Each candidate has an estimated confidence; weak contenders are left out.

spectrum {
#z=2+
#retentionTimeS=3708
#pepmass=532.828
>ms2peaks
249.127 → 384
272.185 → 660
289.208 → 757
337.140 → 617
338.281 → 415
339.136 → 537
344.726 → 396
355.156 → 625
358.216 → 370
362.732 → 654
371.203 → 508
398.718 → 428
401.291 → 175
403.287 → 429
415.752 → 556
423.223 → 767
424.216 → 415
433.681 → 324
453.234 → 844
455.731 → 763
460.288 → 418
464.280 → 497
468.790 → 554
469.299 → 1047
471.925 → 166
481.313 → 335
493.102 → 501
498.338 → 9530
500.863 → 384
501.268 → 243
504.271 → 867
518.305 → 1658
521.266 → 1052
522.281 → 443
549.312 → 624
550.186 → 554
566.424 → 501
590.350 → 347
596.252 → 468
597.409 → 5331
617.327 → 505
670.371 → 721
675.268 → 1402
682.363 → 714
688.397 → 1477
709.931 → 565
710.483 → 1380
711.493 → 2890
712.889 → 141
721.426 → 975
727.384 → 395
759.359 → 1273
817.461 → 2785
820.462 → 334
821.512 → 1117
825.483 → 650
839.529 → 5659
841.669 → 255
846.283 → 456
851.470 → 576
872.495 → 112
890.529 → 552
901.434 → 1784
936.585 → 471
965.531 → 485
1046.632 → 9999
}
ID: QPELVPLLR
Match probability: 99%
Other contenders: none found
Modified residues: none
Formula: C49H85N13O13
Share of listed intensity explained: 36%
Bond coverage: 7 of 8
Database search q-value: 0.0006
Measured neutral mass: 1063.641 Da
Order not shown by the fragments: none
Fragment ions: [(355.156, "b3"), (401.291, "y3"), (460.288, "y8-NH3++"), (468.790, "y8++"), (481.313, "y4-NH3"), (498.338, "y4"), (549.312, "b5-H2O"), (597.409, "y5"), (710.483, "y6"), (821.512, "y7-H2O"), (839.529, "y7"), (890.529, "b8"), (936.585, "y8")]

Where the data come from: Protease for the digest: trypsin. Recorded on timsTOF Pro.